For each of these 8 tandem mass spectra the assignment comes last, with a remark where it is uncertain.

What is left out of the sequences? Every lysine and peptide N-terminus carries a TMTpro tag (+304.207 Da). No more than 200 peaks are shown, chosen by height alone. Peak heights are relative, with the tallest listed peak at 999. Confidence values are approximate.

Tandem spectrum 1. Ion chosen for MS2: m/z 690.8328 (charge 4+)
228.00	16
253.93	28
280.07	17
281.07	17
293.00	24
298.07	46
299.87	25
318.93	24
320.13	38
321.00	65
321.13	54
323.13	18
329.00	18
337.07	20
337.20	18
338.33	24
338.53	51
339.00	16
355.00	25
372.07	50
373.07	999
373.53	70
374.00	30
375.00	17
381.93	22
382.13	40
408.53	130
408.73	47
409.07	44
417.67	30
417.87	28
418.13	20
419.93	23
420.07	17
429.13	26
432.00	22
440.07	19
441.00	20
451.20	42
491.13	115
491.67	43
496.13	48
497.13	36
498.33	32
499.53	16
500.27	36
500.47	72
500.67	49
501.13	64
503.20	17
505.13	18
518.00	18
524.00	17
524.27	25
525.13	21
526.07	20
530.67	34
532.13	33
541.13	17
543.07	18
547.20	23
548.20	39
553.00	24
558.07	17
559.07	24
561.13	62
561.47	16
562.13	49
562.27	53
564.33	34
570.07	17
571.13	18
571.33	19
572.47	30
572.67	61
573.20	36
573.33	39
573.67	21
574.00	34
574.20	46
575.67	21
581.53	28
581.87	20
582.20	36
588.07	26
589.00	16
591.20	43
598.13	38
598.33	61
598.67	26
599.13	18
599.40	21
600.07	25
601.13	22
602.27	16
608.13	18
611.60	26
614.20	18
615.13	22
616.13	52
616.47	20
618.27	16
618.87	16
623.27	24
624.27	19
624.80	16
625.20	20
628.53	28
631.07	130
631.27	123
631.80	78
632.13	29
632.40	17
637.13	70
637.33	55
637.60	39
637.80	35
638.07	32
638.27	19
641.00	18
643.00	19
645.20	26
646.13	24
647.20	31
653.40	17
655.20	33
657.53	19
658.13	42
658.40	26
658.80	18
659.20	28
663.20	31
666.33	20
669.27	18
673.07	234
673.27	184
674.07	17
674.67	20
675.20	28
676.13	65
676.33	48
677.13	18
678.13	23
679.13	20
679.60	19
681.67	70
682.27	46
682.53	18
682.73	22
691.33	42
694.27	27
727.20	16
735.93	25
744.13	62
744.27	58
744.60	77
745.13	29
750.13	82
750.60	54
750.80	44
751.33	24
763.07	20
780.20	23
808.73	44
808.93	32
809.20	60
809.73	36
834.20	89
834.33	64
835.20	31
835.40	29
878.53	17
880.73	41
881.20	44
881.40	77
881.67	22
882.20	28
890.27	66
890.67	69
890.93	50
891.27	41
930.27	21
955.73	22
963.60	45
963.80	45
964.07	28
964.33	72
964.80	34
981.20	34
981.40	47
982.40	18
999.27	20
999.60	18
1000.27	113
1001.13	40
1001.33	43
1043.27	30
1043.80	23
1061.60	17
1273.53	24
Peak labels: 1000.27 (y8) | 631.07 (y10++ +NM[Oxidation]) | 548.20 (b2 +DQ) | 834.20 (b5 +QSA) | 981.40 (b6 +F) | 491.13 (b6++) | 750.13 (b10++) | 373.07 (b4-H2O++) | 982.40 (b6 isotope) | 1001.13 (y8 isotope)
Putative IDs:
1. DQQSAFYEILNM[Oxidation]PNLNEEQ[Deamidated]R, probability 40%
2. DQQSAFYEILNM[Oxidation]PNLN[Deamidated]EEQR, probability 35%
3. DQQSAFYEILNM[Oxidation]PN[Deamidated]LNEEQR, probability 10%
The peaks do not settle the modification site.

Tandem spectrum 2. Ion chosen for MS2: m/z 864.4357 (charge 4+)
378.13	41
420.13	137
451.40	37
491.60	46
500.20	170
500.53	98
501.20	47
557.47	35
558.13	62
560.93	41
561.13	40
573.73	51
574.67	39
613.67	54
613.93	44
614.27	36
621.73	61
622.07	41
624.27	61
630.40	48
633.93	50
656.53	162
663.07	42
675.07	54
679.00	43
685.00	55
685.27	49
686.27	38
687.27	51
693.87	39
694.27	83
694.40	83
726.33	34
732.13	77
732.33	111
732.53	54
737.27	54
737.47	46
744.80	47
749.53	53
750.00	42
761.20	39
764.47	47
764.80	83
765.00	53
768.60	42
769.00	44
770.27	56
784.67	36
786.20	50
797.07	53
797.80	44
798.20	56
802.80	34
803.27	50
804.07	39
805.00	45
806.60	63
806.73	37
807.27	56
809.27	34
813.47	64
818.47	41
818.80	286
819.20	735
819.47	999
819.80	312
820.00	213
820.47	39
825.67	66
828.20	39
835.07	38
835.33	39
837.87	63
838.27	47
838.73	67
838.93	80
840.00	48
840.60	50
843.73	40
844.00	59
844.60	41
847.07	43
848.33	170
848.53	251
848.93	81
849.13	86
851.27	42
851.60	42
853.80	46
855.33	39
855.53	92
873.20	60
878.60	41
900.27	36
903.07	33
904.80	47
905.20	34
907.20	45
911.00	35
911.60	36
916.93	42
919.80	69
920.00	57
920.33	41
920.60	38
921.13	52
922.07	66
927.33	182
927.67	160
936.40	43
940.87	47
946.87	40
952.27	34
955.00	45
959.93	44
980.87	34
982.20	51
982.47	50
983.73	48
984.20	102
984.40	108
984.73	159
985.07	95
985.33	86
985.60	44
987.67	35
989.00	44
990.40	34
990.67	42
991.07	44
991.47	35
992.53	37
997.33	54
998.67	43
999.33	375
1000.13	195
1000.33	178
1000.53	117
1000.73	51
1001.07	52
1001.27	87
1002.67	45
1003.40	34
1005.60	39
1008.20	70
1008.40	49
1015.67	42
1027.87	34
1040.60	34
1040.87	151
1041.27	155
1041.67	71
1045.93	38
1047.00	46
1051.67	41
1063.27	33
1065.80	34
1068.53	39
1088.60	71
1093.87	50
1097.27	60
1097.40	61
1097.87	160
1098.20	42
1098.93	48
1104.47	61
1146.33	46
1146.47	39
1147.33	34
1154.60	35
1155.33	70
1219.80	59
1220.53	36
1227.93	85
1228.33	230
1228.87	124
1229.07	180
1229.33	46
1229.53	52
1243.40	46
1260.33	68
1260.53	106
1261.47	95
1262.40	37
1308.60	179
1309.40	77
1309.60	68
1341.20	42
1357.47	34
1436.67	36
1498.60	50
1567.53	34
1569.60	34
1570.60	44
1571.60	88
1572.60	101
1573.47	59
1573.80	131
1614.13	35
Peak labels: 1260.53 (y10) | 764.80 (b8++) | 838.93 (b9++ +F) | 984.73 (b11++ +YE) | 1041.27 (b12++ +I) | 500.20 (y8++ or b3++) | 999.33 (y8 or y16++) | 1227.93 (y20++ or b15++) | 1261.47 (y10 isotope)
Putative IDs:
1. FN[Deamidated]KDQQSAFYEILNM[Oxidation]PNLNEEQR with an M+1 precursor, probability 70%
2. FN[Deamidated]KDQQSAFYEILN[Deamidated]M[Oxidation]PNLNEEQR, probability 5%
A deamidated peptide is hard to tell from a heavier isotope of the unmodified one.

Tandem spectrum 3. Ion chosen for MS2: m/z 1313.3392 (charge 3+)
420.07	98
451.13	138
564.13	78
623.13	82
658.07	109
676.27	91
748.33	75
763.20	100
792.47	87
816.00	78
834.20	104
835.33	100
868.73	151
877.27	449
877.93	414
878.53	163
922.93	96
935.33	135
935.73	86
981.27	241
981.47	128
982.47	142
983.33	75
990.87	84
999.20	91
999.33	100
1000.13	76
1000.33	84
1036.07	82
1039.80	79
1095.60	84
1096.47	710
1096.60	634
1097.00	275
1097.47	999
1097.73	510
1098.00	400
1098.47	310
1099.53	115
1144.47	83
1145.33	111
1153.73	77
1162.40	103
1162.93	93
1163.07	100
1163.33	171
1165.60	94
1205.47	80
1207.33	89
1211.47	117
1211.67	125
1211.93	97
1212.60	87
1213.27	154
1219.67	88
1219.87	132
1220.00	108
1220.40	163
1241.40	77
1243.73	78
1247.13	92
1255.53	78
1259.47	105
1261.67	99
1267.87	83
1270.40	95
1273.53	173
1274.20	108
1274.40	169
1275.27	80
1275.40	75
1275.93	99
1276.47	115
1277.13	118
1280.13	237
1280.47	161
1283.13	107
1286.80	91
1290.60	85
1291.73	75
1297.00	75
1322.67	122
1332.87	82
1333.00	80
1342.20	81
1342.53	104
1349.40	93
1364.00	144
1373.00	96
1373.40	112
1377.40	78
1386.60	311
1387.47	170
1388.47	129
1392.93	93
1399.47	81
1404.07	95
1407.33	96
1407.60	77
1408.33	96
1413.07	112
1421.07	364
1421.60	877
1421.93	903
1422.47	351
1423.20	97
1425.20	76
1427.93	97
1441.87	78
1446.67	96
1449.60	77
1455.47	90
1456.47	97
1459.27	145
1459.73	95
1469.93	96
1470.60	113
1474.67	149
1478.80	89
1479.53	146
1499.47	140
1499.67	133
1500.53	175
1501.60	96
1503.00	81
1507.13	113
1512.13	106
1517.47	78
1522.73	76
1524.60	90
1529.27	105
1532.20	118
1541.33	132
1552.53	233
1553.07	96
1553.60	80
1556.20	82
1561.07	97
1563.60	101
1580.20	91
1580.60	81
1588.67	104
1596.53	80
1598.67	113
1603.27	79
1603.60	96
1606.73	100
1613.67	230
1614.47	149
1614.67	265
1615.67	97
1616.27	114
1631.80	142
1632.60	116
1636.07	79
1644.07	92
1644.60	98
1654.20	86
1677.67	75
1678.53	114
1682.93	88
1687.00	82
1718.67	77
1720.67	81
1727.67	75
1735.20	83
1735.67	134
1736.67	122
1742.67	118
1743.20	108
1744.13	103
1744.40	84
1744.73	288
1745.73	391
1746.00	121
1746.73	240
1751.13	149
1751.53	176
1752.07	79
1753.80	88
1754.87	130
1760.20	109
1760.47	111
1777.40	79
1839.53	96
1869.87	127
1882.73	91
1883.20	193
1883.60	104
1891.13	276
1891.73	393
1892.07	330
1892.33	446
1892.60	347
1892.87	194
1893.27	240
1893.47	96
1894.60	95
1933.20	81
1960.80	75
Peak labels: no ion series assigned
Putative IDs: no peptide assigned

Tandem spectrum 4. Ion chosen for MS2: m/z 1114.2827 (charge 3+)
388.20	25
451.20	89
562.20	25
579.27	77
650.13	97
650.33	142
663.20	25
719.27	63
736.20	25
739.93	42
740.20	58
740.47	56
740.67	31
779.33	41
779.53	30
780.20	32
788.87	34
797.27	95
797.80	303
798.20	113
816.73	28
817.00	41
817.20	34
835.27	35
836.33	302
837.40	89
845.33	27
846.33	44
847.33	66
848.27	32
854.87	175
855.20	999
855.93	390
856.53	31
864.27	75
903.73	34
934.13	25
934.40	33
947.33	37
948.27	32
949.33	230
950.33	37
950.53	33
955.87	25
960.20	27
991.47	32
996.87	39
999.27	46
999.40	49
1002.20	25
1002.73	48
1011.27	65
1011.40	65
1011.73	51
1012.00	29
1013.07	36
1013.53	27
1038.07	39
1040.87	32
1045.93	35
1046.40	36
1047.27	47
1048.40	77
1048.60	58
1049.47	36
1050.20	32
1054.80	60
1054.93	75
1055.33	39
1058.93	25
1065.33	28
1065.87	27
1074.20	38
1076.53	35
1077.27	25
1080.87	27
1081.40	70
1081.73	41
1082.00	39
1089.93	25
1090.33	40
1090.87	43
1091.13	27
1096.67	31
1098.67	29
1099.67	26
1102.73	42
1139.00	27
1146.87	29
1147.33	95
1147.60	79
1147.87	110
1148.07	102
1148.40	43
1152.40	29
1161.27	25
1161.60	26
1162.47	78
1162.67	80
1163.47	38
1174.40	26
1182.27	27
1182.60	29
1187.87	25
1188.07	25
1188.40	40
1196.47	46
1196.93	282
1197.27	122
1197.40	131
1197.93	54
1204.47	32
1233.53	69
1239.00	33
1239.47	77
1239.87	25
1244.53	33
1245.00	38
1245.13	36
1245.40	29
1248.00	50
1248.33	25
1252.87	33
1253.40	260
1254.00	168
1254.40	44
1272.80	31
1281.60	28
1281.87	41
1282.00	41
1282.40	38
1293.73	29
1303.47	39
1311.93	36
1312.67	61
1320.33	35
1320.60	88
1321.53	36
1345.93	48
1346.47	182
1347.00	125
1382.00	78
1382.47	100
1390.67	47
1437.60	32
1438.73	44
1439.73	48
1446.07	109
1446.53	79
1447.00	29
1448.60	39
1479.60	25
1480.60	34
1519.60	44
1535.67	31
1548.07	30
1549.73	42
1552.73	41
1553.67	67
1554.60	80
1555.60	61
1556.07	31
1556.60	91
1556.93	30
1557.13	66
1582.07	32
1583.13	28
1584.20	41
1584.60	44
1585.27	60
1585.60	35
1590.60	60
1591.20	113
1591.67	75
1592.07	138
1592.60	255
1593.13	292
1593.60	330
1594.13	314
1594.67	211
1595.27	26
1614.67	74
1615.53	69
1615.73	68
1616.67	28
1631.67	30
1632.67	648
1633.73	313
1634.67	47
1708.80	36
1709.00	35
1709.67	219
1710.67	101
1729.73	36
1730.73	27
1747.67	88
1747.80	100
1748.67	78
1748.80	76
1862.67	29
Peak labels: 451.20 (y1 +K) | 579.27 (y2 +Q) | 650.33 (y3 +A) | 779.33 (y4 +E) | 836.33 (y5 +G) | 949.33 (y6 +L) | 1048.40 (y7 +V) | 1162.67 (y8 +N) | 1233.53 (y9 +A) | 1320.60 (y10 +S) | 1448.60 (y11 +Q) | 1535.67 (y12 +S) | 1632.67 (y13 +P) | 1747.80 (y14 +D) | 1147.87 (y16++ +KD) | 736.20 (b4) | 864.27 (b5 +Q) | 1046.40 (b7 +S[Dehydrated]L) | 1593.60 (b9 +KD) | 797.80 (b9++) | 1708.80 (b10 +D) | 855.20 (b10++) | 1147.33 (b16++) | 1196.93 (b17++ +V) | 1253.40 (b18++ +L) | 1346.47 (b20++ +GE) | 1446.07 (b22++ +AQ) | 837.40 (y5 isotope) | 950.33 (y6 isotope) | 1321.53 (y10 isotope) | 1633.73 (y13 isotope) | 1748.67 (y14 isotope)
Putative IDs:
1. NGFIQS[Dehydrated]LKDDPSQSANVLGEAQK, probability 75%

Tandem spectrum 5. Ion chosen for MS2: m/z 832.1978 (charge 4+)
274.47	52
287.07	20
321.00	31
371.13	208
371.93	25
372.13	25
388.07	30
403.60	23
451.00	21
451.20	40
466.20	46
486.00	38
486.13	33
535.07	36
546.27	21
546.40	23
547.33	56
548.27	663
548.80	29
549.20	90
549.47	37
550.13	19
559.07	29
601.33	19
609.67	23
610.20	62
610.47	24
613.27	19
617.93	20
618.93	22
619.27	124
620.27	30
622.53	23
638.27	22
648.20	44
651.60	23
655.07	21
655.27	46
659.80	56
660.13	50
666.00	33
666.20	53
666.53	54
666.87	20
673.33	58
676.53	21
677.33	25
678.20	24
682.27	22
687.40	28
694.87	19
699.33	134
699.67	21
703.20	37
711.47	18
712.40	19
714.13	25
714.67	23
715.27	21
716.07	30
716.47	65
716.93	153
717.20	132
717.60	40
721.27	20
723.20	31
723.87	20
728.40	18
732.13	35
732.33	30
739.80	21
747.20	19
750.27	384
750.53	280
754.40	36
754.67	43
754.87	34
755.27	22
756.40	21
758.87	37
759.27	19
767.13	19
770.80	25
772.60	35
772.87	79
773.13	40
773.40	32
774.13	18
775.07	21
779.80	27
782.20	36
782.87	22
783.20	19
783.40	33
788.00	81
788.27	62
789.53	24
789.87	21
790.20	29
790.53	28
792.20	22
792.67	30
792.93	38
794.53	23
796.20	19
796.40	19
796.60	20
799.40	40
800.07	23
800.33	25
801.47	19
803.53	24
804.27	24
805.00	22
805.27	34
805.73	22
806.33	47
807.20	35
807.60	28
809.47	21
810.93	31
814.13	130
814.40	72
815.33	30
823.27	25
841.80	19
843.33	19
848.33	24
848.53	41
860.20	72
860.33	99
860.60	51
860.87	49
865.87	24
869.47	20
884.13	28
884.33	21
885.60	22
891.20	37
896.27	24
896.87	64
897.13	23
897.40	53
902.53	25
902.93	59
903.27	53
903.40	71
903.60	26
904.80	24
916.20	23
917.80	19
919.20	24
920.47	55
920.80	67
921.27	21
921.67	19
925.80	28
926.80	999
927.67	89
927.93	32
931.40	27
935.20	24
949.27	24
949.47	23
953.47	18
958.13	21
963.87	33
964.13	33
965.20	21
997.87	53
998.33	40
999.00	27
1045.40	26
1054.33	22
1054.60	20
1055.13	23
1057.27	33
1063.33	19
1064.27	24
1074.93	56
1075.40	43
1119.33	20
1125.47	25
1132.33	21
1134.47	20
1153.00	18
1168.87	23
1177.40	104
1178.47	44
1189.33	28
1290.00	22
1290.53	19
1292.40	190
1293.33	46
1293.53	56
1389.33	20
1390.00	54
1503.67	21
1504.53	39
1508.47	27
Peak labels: 451.20 (y1 +K) | 548.27 (y2 +P) | 619.27 (y3 +A) | 949.47 (y6 +DSQ) | 1177.40 (y8 +LN[Deamidated]) | 535.07 (b2 +DD) | 1119.33 (b8) | 750.27 (b12-H2O++) | 620.27 (y3 isotope) | 1178.47 (y8 isotope)
Putative IDs:
1. DDPSQSANVLGEAQKLN[Deamidated]DSQAPK, probability 35%
2. DDPSQ[Deamidated]SANVLGEAQKLNDSQAPK, probability 20%
3. DDPSQSAN[Deamidated]VLGEAQKLNDSQAPK, probability 10%
4. DDPSQSANVLGEAQKLNDSQ[Deamidated]APK, probability 5%
The peaks do not settle the modification site.

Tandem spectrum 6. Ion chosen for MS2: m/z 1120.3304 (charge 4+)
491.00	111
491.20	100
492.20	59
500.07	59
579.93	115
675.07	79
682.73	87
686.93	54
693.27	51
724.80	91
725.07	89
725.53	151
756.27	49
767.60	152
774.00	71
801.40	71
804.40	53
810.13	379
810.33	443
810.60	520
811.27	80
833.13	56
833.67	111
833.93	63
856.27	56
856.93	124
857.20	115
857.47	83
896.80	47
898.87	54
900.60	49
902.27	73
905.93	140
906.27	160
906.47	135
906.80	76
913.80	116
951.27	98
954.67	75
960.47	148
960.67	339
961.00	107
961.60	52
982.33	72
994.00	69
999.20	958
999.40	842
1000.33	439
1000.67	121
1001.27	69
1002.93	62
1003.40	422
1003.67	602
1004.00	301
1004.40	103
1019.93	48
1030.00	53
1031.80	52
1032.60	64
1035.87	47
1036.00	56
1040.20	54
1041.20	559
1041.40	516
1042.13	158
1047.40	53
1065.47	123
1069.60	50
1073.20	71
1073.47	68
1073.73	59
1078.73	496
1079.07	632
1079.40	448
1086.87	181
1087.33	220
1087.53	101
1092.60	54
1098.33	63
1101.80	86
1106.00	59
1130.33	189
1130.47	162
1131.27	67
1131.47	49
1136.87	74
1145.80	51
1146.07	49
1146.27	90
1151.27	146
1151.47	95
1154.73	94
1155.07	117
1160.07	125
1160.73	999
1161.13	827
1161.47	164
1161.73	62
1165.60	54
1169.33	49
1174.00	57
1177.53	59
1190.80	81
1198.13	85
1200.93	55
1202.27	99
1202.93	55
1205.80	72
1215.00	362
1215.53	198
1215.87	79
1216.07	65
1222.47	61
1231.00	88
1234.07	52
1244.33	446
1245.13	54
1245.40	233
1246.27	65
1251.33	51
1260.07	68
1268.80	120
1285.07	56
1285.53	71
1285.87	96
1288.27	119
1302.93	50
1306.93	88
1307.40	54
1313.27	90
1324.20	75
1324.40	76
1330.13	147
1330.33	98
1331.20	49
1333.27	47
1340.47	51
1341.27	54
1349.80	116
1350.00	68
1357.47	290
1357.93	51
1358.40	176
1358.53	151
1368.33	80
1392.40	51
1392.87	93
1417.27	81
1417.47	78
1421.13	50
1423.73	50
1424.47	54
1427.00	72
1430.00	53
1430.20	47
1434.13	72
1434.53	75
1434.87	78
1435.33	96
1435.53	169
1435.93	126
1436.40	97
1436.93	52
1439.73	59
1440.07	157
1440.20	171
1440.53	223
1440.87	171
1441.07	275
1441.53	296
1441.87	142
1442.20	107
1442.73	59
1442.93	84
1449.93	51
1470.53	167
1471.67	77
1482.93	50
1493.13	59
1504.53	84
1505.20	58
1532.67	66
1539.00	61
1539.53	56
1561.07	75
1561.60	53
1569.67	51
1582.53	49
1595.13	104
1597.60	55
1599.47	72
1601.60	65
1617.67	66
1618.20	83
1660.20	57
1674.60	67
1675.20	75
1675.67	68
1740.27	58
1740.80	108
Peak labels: 675.07 (y5) | 902.27 (y7 +NL) | 999.20 (y8 +P) | 1130.33 (y9 +M) | 1244.33 (y10 +N) | 1357.47 (y11 +L) | 1470.53 (y12 +I) | 1330.13 (y28+++) | 491.00 (b2 +AD) | 682.73 (b7++) | 1151.27 (b12++) | 1215.00 (b13++ +Q) | 1440.20 (b17++) | 960.67 (b17+++) | 1504.53 (b18++ +E) | 1003.67 (b18+++) | 1041.20 (b19+++ +I) | 1079.07 (b20+++ +L) | 1160.73 (b22+++ +NM) | 1349.80 (b16-H2O++ or b27+++) | 1245.13 (y10 isotope) | 1471.67 (y12 isotope)
Putative IDs:
1. ADAQQNKFNKDQQS[Dehydrated]AFYEILNMPNLNEEQR, probability 80%

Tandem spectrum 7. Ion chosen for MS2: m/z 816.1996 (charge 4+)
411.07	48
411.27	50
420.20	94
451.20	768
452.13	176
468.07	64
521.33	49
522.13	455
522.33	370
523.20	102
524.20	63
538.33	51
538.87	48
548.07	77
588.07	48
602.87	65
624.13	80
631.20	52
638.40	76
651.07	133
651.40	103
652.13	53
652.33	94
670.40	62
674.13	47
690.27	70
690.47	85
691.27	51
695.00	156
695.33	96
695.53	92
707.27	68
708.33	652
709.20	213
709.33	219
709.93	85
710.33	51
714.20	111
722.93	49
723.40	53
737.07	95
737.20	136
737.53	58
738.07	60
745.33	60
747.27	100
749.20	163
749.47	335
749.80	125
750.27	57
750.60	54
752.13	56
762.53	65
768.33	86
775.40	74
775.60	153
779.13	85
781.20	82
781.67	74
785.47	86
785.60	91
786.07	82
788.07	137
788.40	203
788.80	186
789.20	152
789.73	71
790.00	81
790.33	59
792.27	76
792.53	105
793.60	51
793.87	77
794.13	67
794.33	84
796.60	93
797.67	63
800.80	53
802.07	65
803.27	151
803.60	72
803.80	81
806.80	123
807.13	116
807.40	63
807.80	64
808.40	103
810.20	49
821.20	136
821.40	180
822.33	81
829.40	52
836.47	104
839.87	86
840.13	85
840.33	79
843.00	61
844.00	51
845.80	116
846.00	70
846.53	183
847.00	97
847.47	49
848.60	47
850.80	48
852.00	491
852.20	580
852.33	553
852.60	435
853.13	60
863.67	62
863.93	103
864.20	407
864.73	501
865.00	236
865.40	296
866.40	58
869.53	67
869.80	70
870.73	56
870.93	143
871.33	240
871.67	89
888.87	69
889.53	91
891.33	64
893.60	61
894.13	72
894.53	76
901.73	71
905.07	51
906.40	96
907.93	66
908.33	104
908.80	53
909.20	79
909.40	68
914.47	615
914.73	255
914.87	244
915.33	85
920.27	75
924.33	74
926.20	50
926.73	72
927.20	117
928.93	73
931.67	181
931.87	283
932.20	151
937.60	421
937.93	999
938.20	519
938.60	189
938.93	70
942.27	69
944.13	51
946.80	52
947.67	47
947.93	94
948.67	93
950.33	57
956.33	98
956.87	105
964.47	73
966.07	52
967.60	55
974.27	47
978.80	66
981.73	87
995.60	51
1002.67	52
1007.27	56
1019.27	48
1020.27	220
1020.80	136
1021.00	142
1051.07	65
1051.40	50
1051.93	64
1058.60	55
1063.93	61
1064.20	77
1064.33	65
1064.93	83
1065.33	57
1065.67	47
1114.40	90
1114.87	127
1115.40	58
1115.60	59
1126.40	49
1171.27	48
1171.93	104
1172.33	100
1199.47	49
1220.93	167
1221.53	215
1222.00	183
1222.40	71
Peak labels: 451.20 (y1 +K) | 522.13 (y2 +A) | 651.40 (y3 +E) | 708.33 (y4 +G) | 821.40 (y5 +L) | 420.20 (b1 +N[Deamidated]) | 749.47 (b8++) | 864.73 (b10++ +DD) | 452.13 (y1 isotope) | 709.20 (y4 isotope) | 822.33 (y5 isotope)
Putative IDs:
1. N[Deamidated]GFIQSLKDDPSQSTNVLGEAK, probability 95%

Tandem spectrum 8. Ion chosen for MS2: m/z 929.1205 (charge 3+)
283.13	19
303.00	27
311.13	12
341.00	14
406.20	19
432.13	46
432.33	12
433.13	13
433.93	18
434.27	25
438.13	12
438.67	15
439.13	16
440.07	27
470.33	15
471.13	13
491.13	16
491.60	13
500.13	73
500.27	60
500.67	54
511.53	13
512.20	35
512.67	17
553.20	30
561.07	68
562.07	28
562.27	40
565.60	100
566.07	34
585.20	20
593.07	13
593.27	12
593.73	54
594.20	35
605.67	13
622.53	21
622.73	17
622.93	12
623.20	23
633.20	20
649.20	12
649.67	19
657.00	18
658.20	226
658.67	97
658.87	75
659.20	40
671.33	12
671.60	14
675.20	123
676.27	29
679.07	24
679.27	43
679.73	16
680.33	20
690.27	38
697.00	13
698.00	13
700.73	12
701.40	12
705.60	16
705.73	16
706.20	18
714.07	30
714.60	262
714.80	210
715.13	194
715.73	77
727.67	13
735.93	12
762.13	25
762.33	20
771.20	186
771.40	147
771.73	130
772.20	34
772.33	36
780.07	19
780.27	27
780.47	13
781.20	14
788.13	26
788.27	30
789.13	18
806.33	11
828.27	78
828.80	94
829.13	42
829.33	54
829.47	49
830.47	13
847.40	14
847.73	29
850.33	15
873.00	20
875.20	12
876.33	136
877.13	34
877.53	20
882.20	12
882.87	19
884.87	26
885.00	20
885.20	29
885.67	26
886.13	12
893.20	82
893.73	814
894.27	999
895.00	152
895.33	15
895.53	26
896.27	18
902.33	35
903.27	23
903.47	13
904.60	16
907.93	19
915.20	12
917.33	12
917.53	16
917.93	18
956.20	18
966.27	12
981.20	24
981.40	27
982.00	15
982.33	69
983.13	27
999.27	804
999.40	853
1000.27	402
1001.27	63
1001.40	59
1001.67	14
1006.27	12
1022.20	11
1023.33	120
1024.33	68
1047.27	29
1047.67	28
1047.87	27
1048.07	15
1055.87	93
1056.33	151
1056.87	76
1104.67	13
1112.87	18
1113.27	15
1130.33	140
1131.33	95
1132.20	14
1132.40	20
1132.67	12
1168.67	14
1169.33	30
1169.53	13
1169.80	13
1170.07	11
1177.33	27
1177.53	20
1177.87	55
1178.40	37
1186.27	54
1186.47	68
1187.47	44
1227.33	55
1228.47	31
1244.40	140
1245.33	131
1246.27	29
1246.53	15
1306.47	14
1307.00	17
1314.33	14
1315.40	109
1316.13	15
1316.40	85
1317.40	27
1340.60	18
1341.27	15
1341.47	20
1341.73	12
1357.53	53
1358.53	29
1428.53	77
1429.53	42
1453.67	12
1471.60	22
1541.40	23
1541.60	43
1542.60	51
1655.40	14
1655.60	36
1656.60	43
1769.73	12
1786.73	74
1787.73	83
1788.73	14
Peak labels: 303.00 (y2 +QR) | 432.13 (y3 +E) | 561.07 (y4 +E) | 675.20 (y5 +N) | 902.33 (y7 +NL) | 999.27 (y8 +P) | 500.13 (y8++) | 1130.33 (y9 +M) | 565.60 (y9++) | 1244.40 (y10 +N) | 1357.53 (y11 +L) | 679.27 (y11++) | 690.27 (b3 +EQQ) | 876.33 (b5 +N[Deamidated]A) | 1023.33 (b6 +F) | 1186.47 (b7 +Y) | 1315.40 (b8 +E) | 1428.53 (b9 +I) | 714.60 (b9++) | 1541.60 (b10 +L) | 771.40 (b10++) | 1655.60 (b11 +N) | 828.80 (b11++) | 1786.73 (b12 +M) | 894.27 (b12++) | 1056.33 (b15++ +PNL) | 981.40 (y8-H2O) | 658.20 (y5-NH3 or b8++) | 676.27 (y5 isotope) | 903.27 (y7 isotope) | 1024.33 (b6 isotope) | 1131.33 (y9 isotope) | 1187.47 (b7 isotope) | 1245.33 (y10 isotope) | 1358.53 (y11 isotope) | 1429.53 (b9 isotope) | 1542.60 (b10 isotope) | 1656.60 (b11 isotope) | 1787.73 (b12 isotope)
Putative IDs:
1. EQQN[Deamidated]AFYEILNMPNLNEEQR, probability 80%
2. EQQ[Deamidated]NAFYEILNMPNLNEEQR, probability 15%
The peaks do not settle the modification site.

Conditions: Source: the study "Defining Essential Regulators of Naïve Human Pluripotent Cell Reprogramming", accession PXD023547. Species sampled: Homo sapiens. The study identifies regulators of human primed-to-naïve pluripotent stem cell reprogramming using a genome-wide CRISPR screen. The mass spectrometry part uses qPLEX-RIME to compare chromatin-bound interactors of the PRC1.3 subunit PCGF3 in primed cells, primed cells after 48 hours in 5i/L/A reprogramming medium, naïve cells and primed cells lacking PCGF3/5, multiplexed with TMT 16-plex. Experimental condition: material: pluripotent stem cell chromatin; extract: anti-PCGF3+5 chromatin immunoprecipitation (RIME). The sample was digested using trypsin. Instrument: Orbitrap Fusion Lumos, CID. Low-resolution MS/MS; allow 0.5 m/z on fragment masses.